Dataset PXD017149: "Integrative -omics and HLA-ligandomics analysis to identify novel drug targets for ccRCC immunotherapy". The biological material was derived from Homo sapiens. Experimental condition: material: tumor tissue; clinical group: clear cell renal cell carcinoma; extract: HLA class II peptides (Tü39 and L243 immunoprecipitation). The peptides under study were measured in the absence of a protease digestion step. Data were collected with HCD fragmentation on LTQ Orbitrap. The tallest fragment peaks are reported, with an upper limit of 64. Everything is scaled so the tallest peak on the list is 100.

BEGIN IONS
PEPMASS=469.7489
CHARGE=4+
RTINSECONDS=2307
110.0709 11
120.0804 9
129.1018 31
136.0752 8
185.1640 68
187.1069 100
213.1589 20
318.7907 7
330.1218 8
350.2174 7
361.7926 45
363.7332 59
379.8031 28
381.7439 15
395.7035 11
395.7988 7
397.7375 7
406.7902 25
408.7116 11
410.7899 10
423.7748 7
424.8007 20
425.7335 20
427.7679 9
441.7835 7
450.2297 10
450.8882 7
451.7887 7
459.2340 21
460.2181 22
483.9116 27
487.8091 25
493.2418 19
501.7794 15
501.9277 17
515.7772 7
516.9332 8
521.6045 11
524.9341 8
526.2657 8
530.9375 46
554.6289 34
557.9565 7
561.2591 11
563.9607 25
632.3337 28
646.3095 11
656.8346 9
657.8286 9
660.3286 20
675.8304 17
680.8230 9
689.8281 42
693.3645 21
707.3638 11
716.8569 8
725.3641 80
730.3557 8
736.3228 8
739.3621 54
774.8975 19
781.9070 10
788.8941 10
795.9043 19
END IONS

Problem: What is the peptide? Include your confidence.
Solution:
- IVHRYM[+15.9949]TITSERSVPA	99%

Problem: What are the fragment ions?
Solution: {"immonium H": 110.0709, "immonium Y": 136.0752, "a2": 185.1640, "y2": 187.1069, "b2": 213.1589, "b3": 350.2174, "b6 2+": 408.7116, "b7-H2O 2+": 450.2297, "b7 2+": 459.2340, "b12 3+": 501.9277, "b8 2+": 515.7772, "b13 3+": 530.9375, "b14 3+": 563.9607, "b13 2+": 795.9043}